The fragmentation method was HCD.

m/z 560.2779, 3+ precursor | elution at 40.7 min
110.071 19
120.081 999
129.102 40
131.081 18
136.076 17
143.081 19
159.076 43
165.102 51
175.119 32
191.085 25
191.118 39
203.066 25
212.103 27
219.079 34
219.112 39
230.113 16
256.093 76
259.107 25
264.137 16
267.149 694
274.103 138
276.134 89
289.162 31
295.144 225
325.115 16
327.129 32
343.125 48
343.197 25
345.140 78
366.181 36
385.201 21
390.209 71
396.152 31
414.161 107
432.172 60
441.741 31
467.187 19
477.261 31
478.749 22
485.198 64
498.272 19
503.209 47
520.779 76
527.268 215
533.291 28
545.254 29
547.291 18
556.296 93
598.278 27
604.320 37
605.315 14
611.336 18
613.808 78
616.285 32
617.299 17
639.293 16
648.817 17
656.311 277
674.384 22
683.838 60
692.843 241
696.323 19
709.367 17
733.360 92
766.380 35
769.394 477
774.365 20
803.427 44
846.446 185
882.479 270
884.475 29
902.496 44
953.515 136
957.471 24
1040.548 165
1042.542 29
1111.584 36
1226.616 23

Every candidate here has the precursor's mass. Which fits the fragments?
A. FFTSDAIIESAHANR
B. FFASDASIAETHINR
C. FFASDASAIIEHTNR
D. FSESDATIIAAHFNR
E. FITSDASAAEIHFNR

Candidate C.

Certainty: 0.99
Identified fragments: 110.071 imm. H, 120.081 imm. F, 131.081 internal AS-CO, 159.076 internal AS, 175.119 y1, 191.118 internal FA-CO, 203.066 internal SD, 212.103 internal ASA-H2O, 219.112 internal FA, 230.113 internal ASA, 256.093 internal ASD-H2O, 264.137 y4²⁺, 267.149 a2, 274.103 internal ASD, 289.162 y2, 295.144 b2, 343.197 internal ASAI, 345.140 internal ASDA, 366.181 b3, 385.201 y6²⁺, 390.209 y3, 441.741 y7²⁺, 477.261 y8²⁺, 520.779 y9²⁺, 527.268 y4, 547.291 y10-H2O²⁺, 556.296 y10²⁺, 613.808 y11²⁺, 648.817 y12-NH3²⁺, 656.311 y5, 683.838 y13-H2O²⁺, 692.843 y13²⁺, 766.380 y14²⁺, 769.394 y6, 882.479 y7, 953.515 y8, 1040.548 y9, 1111.584 y10, 1226.616 y11